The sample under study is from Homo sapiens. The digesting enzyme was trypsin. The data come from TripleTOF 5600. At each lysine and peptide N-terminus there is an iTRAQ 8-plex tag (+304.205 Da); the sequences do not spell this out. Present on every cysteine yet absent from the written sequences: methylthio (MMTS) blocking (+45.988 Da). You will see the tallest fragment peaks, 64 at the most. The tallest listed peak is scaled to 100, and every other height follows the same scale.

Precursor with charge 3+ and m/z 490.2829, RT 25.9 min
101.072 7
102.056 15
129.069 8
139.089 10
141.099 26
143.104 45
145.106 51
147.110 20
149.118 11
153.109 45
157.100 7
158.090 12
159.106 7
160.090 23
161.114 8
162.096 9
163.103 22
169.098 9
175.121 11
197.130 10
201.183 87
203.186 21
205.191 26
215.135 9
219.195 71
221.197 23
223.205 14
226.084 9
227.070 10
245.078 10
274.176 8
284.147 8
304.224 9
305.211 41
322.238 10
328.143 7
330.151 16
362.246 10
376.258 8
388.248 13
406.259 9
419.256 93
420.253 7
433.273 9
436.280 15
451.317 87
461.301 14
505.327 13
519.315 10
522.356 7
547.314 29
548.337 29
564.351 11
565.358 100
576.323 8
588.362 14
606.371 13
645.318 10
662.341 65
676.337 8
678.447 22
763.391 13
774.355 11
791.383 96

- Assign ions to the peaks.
  451.317: y1, 565.358: y2, 678.447: y3, 419.256: b1, 547.314: b2, 662.341: b3, 791.383: b4, 548.337: y2-NH3, 645.318: b3-NH3, 774.355: b4-NH3, 519.315: a2, 763.391: a4, 101.072: imm Q, 102.056: imm E, 305.211: whole tag

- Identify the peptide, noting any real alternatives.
  NQDEINK (prob. 90%)

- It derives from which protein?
  Protein TFG (TFG, Q92734), residues 173 to 179.